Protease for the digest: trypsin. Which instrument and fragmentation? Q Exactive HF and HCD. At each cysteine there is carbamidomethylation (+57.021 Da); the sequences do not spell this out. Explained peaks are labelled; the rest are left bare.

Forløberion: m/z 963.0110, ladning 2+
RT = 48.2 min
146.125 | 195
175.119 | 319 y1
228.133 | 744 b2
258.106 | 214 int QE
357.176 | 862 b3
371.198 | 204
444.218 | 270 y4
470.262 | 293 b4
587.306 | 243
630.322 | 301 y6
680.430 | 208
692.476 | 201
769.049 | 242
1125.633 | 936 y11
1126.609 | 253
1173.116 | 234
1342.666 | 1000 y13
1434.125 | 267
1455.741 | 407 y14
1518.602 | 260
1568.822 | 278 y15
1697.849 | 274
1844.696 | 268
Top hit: VQEILGCPISVVSVGPDR, 90%
PTMs: only the fixed ones
Molecular formula: C83H141N23O27S
Theoretical neutral mass: 1924.0088 Da
Matched intensity: 66%
Bond coverage: 8 of 17
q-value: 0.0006
Precursor neutral mass: 1924.007 Da
Residues the ladder does not order: V1-Q2, G6-C7, P8-V12, S13-V14, G15-D17